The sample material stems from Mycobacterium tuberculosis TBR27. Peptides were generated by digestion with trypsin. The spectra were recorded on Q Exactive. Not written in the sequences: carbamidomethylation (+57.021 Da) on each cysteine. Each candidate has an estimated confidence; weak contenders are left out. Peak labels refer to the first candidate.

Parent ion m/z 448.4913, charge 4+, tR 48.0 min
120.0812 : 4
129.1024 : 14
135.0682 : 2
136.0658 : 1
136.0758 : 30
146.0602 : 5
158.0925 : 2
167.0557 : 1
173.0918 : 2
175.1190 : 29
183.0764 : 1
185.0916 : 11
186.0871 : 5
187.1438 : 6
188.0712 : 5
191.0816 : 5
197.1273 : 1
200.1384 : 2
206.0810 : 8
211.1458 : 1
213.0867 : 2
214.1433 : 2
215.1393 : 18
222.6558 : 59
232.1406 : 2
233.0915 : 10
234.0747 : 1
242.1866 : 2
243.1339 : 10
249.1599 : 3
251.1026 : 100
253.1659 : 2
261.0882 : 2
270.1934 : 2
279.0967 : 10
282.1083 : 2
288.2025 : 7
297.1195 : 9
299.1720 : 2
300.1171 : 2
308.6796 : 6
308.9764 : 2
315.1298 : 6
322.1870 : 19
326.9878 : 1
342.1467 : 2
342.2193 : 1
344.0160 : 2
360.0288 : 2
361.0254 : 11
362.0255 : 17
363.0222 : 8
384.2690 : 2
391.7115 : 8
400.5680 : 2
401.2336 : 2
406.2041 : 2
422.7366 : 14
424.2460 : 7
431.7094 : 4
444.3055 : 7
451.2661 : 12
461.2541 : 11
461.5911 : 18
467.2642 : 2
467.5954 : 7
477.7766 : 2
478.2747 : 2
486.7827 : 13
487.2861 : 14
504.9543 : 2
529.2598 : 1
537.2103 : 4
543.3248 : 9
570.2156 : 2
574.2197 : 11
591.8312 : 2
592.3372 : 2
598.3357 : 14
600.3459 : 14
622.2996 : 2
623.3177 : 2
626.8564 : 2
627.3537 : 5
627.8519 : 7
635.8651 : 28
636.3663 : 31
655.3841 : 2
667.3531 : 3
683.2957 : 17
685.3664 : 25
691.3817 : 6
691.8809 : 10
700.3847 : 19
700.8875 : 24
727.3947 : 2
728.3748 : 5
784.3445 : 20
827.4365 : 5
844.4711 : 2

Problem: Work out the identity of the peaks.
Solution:
  251.1026 a_2+
  222.6558 y_3++
  636.3663 y_11++ isotope
  136.0758 immonium Y
  175.1190 y_1+
  635.8651 y_11++
  700.8875 y_12++ isotope
  700.3847 y_12++
  215.1393 int. IE-CO
  422.7366 y_7++
  487.2861 y_8++ isotope
  600.3459 y_10++
  486.7827 y_8++
  279.0967 b_2+
  243.1339 int. IE
  297.1195 int. EAN-H2O
  543.3248 y_9++
  424.2460 y_11+++
  627.8519 y_11-NH3++ isotope
  444.3055 y_3+
  315.1298 int. EAN
  691.3817 y_12-H2O++
  308.6796 y_5++
  827.4365 y_7-NH3+
  627.3537 y_11-NH3++
  728.3748 y_6-NH3+
  186.0871 int. AN
  592.3372 y_10-NH3++ isotope
  261.0882 b_2-H2O+
  591.8312 y_10-NH3++
  158.0925 y_1-NH3+
  242.1866 int. LK
  400.5680 y_10+++
  844.4711 y_7+
  478.2747 y_8-NH3++
  270.1934 int. LR
  406.2041 int. YIE
  467.2642 y_12+++
  299.1720 int. ANL
  214.1433 y_3-NH3++
  504.9543 y_13+++
  477.7766 y_8-H2O++
  626.8564 y_11-H2O++

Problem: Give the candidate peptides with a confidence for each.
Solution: DYIEANLKVEGDLRR 99%